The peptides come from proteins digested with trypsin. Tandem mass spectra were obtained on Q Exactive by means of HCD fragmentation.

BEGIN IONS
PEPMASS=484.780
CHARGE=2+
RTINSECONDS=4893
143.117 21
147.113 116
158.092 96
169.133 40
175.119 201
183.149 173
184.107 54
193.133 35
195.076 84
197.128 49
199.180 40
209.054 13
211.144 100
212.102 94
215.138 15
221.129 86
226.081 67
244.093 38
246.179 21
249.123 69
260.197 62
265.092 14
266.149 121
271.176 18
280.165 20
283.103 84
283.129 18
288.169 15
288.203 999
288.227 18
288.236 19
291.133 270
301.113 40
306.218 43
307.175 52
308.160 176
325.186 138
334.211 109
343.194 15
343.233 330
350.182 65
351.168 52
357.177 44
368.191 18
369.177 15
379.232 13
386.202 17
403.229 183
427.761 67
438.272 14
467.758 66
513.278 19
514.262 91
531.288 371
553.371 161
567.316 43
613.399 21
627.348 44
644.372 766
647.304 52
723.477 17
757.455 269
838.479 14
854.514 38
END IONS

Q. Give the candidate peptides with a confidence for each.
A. NPLLQDIR
Chance of being right: 99%
Could also be: none close

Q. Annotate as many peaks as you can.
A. 175.119 (y1 +R), 288.203 (y2 +I), 403.229 (y3 +D), 531.288 (y4 +Q), 266.149 (y4^2), 644.372 (y5 +L), 757.455 (y6 +L), 379.232 (y6^2), 854.514 (y7 +P), 427.761 (y7^2), 212.102 (b2 +NP), 325.186 (b3 +L), 438.272 (b4 +L), 158.092 (y1-NH3), 271.176 (y2-NH3), 386.202 (y3-NH3), 513.278 (y4-H2O), 514.262 (y4-NH3), 627.348 (y5-NH3), 195.076 (b2-NH3), 307.175 (b3-H2O), 308.160 (b3-NH3), 184.107 (a2), 183.149 (int PL-CO), 211.144 (int PL), 244.093 (int QD), 357.177 (int LQD), 567.316 (int PLLQD)

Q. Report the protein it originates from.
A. Nucleoside-triphosphatase MMALV_10000 (MMALV_10000, M9SEA4, Methanomethylophilus alvi), residues 141 to 148; it is shared, with other genes numbering 1.

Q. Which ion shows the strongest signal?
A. The signal at m/z 288.203 corresponds to y2, namely the last 2 residues (IR), charge 1+.